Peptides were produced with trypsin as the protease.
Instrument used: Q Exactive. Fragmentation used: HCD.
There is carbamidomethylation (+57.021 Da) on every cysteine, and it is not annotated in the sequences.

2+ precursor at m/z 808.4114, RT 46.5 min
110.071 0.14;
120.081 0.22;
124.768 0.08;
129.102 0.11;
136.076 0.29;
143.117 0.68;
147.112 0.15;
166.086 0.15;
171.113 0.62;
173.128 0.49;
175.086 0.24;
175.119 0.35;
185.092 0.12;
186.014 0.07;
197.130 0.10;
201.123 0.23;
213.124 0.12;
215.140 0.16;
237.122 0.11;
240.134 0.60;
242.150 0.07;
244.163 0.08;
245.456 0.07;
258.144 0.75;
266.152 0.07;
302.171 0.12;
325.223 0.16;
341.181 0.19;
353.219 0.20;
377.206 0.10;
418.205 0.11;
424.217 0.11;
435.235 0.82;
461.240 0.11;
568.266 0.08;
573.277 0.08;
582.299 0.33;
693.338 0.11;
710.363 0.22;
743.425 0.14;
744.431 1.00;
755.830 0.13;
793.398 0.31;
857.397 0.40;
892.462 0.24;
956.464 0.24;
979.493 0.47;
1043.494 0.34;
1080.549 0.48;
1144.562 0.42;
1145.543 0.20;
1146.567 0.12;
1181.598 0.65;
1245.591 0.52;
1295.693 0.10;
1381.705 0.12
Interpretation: GISITTSVM[+15.9949]QFPYR
Confidence: confident, 99%
PTMs: oxidation on M9; Molecular formula: C72H114N18O22S; Calculated mass: 1614.8076 Da; Intensity explained: 69%; Precursor neutral mass: 1614.808 Da; Order not shown by the fragments: G1-I2, P12-Y13
Assignments: y1 (175.12), y3 (435.24), y4 (582.30), y5 (710.36), y6 (857.40), y7 (956.46), y8 (1043.49), y10 (1245.59), b2 (171.11), b3 (258.14), b11 (1181.60), y3-17 (418.21), y5-17 (693.34), y6-64 (793.40), y7-64 (892.46), y8-64 (979.49), y9-64 (1080.55), y12-64 (1381.71), b3-18 (240.13), b4-18 (353.22), a2 (143.12), IS-28 internal (173.13), IT-18 internal (197.13), IS internal (201.12), IT internal (215.14), SIT internal (302.17), immonium F (120.08), immonium Y (136.08)